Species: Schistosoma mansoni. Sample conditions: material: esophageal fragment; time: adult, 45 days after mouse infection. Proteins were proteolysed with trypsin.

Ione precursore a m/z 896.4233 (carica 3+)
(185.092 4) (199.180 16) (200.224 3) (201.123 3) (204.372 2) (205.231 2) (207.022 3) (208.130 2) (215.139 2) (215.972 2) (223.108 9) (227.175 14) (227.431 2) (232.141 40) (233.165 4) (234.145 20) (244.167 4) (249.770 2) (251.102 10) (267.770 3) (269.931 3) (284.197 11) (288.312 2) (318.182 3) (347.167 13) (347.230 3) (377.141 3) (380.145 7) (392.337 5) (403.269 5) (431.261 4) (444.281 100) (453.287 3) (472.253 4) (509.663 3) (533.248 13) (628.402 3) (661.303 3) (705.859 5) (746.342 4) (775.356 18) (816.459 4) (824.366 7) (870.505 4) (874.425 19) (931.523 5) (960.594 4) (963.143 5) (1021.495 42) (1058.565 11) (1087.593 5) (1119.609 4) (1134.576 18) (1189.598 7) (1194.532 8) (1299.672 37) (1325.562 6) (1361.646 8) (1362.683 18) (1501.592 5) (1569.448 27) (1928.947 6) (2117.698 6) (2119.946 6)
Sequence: RSLDSTDVFILDMGNQAYQWN[Deamidated]GR (0.99)
PTMs: deamidation on N21
Theoretical neutral mass: 2686.2446 Da
Backbone bonds with an ion: 12 of 22
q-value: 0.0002
Protein match: Putative gelsolin (G4VIJ1)
Protein positions: 189-211
Precursor neutral mass: 2686.248 Da
Order taken from the database: R1-D4, S5-D7, L11-D12, G14-A17, G22-R23
Annotated peaks: 232.141 is y2 | 347.167 is y3 | 472.253 is b4 | 533.248 is y4 | 661.303 is y5 | 775.356 is b7 | 824.366 is y6 | 874.425 is b8 | 1021.495 is b9 | 1134.576 is b10 | 1194.532 is y10 | 1325.562 is y11 | 1362.683 is b12